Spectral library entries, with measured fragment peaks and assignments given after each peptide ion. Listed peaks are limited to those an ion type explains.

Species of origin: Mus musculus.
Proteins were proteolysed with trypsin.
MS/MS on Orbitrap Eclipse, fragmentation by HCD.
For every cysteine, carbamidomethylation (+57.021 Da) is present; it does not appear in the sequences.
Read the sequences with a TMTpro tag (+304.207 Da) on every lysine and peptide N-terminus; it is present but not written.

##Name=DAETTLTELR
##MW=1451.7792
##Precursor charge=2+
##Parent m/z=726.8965
# mz | I | ion
158.092 | 12 | y1-NH3
175.119 | 53 | y1
197.128 | 5 | internal TL-H2O
215.139 | 7 | internal TL
231.097 | 6 | internal ET
271.176 | 13 | y2-NH3
288.203 | 80 | y2
305.214 | 11 | whole tag
417.245 | 6 | y3
420.241 | 26 | b1
491.278 | 11 | b2
501.266 | 6 | y4-NH3
518.293 | 8 | y4
620.321 | 21 | b3
631.377 | 10 | y5
703.357 | 8 | b4-H2O
717.892 | 8 | precursor-H2O++
721.369 | 12 | b4
732.424 | 8 | y6
804.405 | 19 | b5-H2O
822.416 | 25 | b5
833.472 | 29 | y7
917.490 | 7 | b6-H2O
935.499 | 9 | b6
962.514 | 5 | y8
1015.539 | 5 | y9-H2O
1018.536 | 6 | b7-H2O
1033.552 | 100 | y9
1036.548 | 7 | b7
1165.590 | 12 | b8
Probability: 0.99

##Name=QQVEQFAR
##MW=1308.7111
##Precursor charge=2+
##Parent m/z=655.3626
# mz | I | ion
120.081 | 35 | immonium F
158.092 | 28 | y1-NH3
175.119 | 100 | y1
229.130 | 26 | y2-NH3
246.156 | 21 | y2
305.215 | 16 | whole tag
339.166 | 19 | internal QVE-H2O
357.177 | 27 | internal QVE
376.198 | 21 | y3-NH3
393.225 | 23 | y3
405.278 | 11 | a1
433.273 | 53 | b1
485.236 | 9 | internal QVEQ
503.273 | 12 | y4-H2O
504.255 | 12 | y4-NH3
521.283 | 92 | y4
533.337 | 14 | a2
561.332 | 85 | b2
632.314 | 9 | y5-H2O
632.405 | 12 | a3
650.326 | 21 | y5
660.400 | 42 | b3
749.393 | 23 | y6
789.443 | 47 | b4
860.426 | 14 | y7-NH3
877.452 | 24 | y7
889.504 | 9 | a5
917.500 | 33 | b5
Probability: 0.99

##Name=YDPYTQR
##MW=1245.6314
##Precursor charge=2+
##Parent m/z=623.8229
# mz | I | ion
136.076 | 3 | immonium Y
158.092 | 2 | y1-NH3
175.119 | 11 | y1
230.113 | 4 | internal TQ
233.128 | 3 | internal PY-CO
261.123 | 3 | internal PY
286.151 | 3 | y2-NH3
303.177 | 2 | y2
305.214 | 2 | whole tag
344.160 | 2 | internal PYT-H2O
362.171 | 3 | internal PYT
387.198 | 4 | y3-NH3
404.225 | 2 | y3
440.282 | 1 | a1
468.277 | 4 | b1
490.229 | 1 | internal PYTQ
550.261 | 1 | y4-NH3
583.304 | 26 | b2
646.329 | 3 | y5-H2O
647.314 | 8 | y5-NH3
664.340 | 100 | y5
680.356 | 2 | b3
815.424 | 1 | a4
843.418 | 3 | b4
926.455 | 1 | b5-H2O
Probability: 0.99

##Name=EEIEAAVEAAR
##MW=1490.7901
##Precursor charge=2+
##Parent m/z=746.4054
# mz | I | ion
158.092 | 21 | y1-NH3
175.119 | 100 | y1
229.129 | 17 | y2-NH3
305.214 | 47 | whole tag
317.193 | 73 | y3
406.261 | 16 | a1
434.256 | 31 | b1
545.304 | 15 | y5
563.298 | 32 | b2
676.381 | 21 | b3
687.377 | 73 | y7
805.425 | 40 | b4
816.419 | 17 | y8
876.461 | 31 | b5
929.502 | 39 | y9
947.498 | 42 | b6
1058.545 | 45 | y10
Probability: 0.99